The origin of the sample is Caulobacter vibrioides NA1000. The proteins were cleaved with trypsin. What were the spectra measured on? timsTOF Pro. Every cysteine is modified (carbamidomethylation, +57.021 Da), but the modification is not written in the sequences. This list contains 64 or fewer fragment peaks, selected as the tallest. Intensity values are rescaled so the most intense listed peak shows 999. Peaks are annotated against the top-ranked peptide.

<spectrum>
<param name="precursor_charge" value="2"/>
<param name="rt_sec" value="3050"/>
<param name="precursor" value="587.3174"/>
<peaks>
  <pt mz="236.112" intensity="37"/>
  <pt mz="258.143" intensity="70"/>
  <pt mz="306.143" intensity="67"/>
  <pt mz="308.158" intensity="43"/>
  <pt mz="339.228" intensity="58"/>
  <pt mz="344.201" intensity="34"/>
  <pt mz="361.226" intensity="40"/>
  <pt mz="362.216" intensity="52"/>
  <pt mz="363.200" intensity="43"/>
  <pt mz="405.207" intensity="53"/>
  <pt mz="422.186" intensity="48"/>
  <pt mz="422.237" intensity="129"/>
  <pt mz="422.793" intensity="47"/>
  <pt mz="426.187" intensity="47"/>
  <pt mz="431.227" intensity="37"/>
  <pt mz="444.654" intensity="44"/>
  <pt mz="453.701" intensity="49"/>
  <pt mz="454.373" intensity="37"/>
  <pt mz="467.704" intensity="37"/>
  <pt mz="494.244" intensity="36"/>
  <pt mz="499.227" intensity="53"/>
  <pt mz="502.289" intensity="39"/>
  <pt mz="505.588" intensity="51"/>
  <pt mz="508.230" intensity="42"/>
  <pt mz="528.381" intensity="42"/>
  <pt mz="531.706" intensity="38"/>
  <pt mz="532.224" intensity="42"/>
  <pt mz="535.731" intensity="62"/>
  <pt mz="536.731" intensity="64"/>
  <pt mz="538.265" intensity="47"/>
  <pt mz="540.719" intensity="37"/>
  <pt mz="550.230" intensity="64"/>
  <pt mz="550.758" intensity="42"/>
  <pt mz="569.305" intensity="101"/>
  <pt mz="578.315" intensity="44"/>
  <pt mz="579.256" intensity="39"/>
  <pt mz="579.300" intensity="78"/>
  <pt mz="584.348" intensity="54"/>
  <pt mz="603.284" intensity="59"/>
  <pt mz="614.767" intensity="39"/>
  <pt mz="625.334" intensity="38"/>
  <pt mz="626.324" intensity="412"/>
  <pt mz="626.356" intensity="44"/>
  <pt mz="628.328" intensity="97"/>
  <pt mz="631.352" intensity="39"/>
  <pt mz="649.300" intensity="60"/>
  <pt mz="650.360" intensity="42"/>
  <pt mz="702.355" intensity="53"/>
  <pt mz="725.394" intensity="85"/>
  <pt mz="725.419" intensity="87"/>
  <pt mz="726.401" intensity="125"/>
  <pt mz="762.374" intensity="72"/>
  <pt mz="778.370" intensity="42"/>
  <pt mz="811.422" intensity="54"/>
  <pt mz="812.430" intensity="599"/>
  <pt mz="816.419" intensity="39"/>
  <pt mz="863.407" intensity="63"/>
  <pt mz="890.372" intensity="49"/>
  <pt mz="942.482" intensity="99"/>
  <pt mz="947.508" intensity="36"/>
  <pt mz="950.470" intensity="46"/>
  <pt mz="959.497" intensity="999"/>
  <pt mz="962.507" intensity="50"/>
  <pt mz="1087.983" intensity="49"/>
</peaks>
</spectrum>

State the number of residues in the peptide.
10 residues.

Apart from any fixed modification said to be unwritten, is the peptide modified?
The answer is no.

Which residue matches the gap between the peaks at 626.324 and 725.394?
Delta = 99.070; match: valine (V) (residue mass 99.068).

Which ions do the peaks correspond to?
y3 +FQK	422.237
y4 +F	569.305
y5 +G	626.324
y6 +V	725.394
y6²⁺	363.200
y7 +S	812.430
y8 +F	959.497
y2-NH3	258.143
y3-NH3	405.207
y8-NH3	942.482
b3-H2O	344.201
b4-H2O	431.227
p-H2O²⁺	578.315

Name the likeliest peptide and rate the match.
TLFSVGFFQK
Confidence: 99%